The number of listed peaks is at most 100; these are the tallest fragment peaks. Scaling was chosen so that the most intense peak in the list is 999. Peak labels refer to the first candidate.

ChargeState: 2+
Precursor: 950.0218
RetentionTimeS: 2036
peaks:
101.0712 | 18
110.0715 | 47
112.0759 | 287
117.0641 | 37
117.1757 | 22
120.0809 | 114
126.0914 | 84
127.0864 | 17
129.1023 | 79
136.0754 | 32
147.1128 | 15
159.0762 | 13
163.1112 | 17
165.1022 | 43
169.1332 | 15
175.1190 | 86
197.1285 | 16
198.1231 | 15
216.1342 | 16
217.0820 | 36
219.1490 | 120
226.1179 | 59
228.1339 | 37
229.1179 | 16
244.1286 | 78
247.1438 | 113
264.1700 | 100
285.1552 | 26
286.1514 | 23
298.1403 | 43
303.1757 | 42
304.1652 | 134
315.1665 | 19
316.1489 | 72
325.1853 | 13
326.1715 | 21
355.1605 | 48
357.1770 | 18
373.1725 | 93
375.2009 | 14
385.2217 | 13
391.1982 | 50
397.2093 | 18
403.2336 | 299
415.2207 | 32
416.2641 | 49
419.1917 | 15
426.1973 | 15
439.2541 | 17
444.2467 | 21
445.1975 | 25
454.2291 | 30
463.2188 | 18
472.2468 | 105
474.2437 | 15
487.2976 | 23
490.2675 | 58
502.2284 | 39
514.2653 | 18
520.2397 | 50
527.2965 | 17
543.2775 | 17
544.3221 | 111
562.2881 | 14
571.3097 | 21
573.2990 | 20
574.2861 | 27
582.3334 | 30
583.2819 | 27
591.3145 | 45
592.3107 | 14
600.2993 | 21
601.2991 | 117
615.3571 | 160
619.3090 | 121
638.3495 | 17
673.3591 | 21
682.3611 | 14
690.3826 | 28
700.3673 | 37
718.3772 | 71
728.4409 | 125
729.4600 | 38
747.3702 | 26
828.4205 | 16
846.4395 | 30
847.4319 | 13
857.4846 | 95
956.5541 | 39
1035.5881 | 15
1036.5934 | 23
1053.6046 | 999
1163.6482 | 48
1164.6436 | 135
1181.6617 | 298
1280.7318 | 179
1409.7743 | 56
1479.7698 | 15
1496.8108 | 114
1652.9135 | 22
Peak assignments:
- y1, 175.1190
- y2, 303.1757
- y3, 416.2641
- y4, 487.2976
- y5, 544.3221
- y6, 615.3571
- y7, 728.4409
- y8, 857.4846
- y9, 956.5541
- y10, 1053.6046
- y11, 1181.6617
- y12, 1280.7318
- y13, 1409.7743
- y14, 1496.8108
- b2, 247.1438
- b3, 403.2336
- b4, 490.2675
- b5, 619.3090
- b6, 718.3772
- b7, 846.4395
- b8^2+, 472.2468
- y2-NH3, 286.1514
- y10-H2O, 1035.5881
- y11-H2O, 1163.6482
- y11-NH3, 1164.6436
- y11-H2O^2+, 582.3334
- y14-NH3, 1479.7698
- b3-H2O, 385.2217
- b5-H2O, 601.2991
- b6-H2O, 700.3673
- b7-H2O, 828.4205
- a2, 219.1490
- a5, 591.3145
- a6, 690.3826
- int(PV-CO), 169.1332
- int(PV), 197.1285
- int(QP-CO), 198.1231
- int(K[+27.9949]S-CO), 216.1342
- int(SE), 217.0820
- int(QP), 226.1179
- int(VQ), 228.1339
- int(EV), 229.1179
- int(K[+27.9949]S), 244.1286
- int(SEV-H2O), 298.1403
- int(FK[+27.9949]), 304.1652
- int(SEV), 316.1489
- int(VQP), 325.1853
- int(PVE), 326.1715
- int(K[+27.9949]SE-H2O), 355.1605
- int(EVQ), 357.1770
- int(K[+27.9949]SE), 373.1725
- int(FK[+27.9949]S), 391.1982
- int(PVEI), 439.2541
- int(EVQP), 454.2291
- int(FK[+27.9949]SE), 520.2397
- imm(Q), 101.0712
- imm(F), 120.0809
Call: VFK[+27.9949]SEVQPVEIAGALQR (prob. 90%)
PTMs: formylation on K3; Chemical formula: C85H139N23O26; Precursor error: +1.5 ppm; Cleavages seen: 15 of 16; Protein's organism: Streptomyces coelicolor; Measured neutral mass: 1898.029 Da; Order not fixed by the main ion series: V1-F2

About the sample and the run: Origin (species): Streptomyces coelicolor. Recorded for this sample: strain: M145; material: mycelium cells; medium: TSB with 50 mM glucose; time: log phase, 2 days. The digest was prepared with trypsin. The measurements used Q Exactive HF-X as the mass spectrometer and HCD for fragmentation.